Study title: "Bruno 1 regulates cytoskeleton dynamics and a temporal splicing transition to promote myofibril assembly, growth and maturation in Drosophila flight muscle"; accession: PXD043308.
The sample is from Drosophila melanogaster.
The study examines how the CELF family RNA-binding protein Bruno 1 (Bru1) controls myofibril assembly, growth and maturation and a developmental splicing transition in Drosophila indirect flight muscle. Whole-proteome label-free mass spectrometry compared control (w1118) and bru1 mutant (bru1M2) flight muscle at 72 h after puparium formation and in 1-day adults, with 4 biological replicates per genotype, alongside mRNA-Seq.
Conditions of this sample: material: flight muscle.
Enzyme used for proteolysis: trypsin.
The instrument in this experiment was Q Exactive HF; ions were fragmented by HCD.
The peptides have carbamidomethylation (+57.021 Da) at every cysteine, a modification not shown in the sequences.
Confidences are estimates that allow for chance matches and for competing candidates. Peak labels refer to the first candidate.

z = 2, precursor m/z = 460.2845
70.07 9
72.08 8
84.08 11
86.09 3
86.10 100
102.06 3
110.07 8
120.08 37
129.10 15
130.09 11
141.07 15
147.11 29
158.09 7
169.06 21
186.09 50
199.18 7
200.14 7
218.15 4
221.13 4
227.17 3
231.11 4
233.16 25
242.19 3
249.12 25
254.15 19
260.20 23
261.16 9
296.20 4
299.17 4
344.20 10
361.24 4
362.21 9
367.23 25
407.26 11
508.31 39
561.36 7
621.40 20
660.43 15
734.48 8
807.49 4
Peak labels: 147.11 (y1); 260.20 (y2); 407.26 (y3); 508.31 (y4); 621.40 (y5); 734.48 (y6); 186.09 (b2); 299.17 (b3); 129.10 (y1-H2O); 130.09 (y1-NH3); 242.19 (y2-H2O); 169.06 (b2-NH3); 158.09 (a2); 199.18 (LI-CO internal); 221.13 (TF-CO internal); 227.17 (LI internal); 231.11 (TF-H2O internal); 233.16 (FI-CO internal); 249.12 (TF internal); 261.16 (FI internal); 344.20 (ITF-H2O internal); 362.21 (ITF internal); 84.08 (imm K-NH3); 86.10 (imm L/I); 120.08 (imm F)
Rank 1: ANLITFIK
Reliability: almost certain
PTMs: none
Formula: C44H74N10O11
Precursor error: +0.6 ppm
Cleavages seen: 6 of 7
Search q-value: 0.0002
Neutral mass: 918.554 Da
Order not fixed by the main ion series: A1-N2